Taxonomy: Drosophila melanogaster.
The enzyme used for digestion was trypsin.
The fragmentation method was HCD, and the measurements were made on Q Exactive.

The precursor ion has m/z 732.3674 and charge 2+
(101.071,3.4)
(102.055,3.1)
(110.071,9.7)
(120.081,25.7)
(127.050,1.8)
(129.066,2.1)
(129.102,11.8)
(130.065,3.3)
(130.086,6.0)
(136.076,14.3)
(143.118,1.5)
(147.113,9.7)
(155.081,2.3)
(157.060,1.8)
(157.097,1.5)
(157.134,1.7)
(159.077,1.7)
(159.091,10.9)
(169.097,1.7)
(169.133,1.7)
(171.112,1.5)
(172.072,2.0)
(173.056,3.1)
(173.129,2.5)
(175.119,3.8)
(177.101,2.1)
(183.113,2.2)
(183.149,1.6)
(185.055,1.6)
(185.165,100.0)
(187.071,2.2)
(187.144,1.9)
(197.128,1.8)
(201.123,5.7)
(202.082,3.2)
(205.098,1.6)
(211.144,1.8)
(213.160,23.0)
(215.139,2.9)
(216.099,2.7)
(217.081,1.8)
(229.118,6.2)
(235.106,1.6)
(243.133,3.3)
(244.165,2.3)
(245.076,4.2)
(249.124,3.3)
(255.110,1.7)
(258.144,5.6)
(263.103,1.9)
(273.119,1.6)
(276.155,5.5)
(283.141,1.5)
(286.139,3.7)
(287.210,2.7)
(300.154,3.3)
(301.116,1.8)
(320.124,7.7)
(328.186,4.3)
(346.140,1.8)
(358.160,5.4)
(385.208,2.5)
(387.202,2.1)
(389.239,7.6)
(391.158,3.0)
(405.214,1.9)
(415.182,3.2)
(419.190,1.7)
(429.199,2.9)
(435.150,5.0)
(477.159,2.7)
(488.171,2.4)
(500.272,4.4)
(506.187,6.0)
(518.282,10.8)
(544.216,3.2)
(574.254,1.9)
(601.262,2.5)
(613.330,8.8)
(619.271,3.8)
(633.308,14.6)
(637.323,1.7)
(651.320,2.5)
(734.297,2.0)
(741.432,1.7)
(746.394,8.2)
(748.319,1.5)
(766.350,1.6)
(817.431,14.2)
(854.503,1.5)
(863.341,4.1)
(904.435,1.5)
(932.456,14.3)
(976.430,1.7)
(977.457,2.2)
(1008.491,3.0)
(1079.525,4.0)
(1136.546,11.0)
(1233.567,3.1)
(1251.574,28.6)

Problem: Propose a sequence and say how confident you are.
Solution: VIDGFDALDELEK [99%]

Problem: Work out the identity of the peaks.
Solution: {"imm. E": 102.055, "imm. F": 120.081, "y1-18": 129.102, "y1-17": 130.086, "y1": 147.113, "DA-28 internal": 159.077, "DG internal": 173.056, "GF-28 internal": 177.101, "a2": 185.165, "DA internal": 187.071, "ID-28 internal": 201.123, "GF internal": 205.098, "b2": 213.160, "EL-28 internal": 215.139, "DE-28 internal": 217.081, "ID internal": 229.118, "FD-28 internal": 235.106, "EL internal": 243.133, "DE internal": 245.076, "y2-18": 258.144, "FD internal": 263.103, "y2": 276.155, "IDG internal": 286.139, "DAL internal": 300.154, "DGF internal": 320.124, "b3": 328.186, "LDE internal": 358.160, "b4": 385.208, "y3": 389.239, "GFDA internal": 391.158, "DALD internal": 415.182, "ALDE internal": 429.199, "DGFD internal": 435.150, "y4-18": 500.272, "y4": 518.282, "y5": 633.308, "y6": 746.394, "y7": 817.431, "y8": 932.456, "y9": 1079.525, "y10": 1136.546, "y11-18": 1233.567, "y11": 1251.574}

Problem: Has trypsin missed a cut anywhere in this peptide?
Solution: None present.